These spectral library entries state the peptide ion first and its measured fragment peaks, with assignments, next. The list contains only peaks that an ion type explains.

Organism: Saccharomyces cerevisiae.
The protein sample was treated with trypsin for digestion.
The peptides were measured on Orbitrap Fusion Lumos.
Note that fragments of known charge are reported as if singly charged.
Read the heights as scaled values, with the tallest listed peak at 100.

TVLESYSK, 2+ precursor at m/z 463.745
183.112 4 b2-H2O
201.123 29 b2
216.134 4 y2-H2O
234.145 17 y2
312.156 6 int LES-H2O
330.166 10 int LES
397.209 12 y3
484.241 29 y4
595.274 5 y5-H2O
613.285 21 y5
726.368 100 y6
825.436 7 y7
P(correct): 99%

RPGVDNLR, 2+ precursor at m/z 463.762
237.135 1 b2-NH3
254.162 1 b2
385.712 3 y7++
402.247 7 y3
454.757 6 parent-H2O++
508.252 1 b5-NH3
525.279 7 b5
622.293 1 b6-NH3
639.321 6 b6
673.362 2 y6
724.411 3 a7
752.405 2 b7
770.416 15 y7
926.517 100 parent
P(correct): 99%